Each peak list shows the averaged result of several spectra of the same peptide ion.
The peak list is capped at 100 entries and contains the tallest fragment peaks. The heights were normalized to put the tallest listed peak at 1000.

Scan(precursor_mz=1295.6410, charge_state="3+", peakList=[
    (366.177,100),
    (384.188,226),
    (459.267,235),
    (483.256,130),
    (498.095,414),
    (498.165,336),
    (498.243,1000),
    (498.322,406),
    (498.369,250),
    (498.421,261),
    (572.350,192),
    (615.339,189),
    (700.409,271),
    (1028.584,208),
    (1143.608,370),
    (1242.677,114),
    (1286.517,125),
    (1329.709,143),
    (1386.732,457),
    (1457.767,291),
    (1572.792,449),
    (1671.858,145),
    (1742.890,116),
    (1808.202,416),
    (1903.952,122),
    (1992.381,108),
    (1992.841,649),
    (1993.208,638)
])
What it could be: {"TPTTVN[Deamidated]GGTVHFKGEVVN[Deamidated]AAC[Carbamidomethyl]AVDAGSVDQTVQLGQVR": 0.90}
Molecular formula: C164H266N48O59S | Matched intensity: 36% | Stretches of unproven order: T1-C21, Q30-V32, G35-R38
Assignments: 459.267: y(4), 572.350: y(5), 700.409: y(6), 1028.584: y(9), 1143.608: y(10), 1242.677: y(11), 1329.709: y(12), 1386.732: y(13), 1457.767: y(14), 1572.792: y(15), 1671.858: y(16), 1742.890: y(17)

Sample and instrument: The sample was prepared from Escherichia coli. Fragmentation | HCD.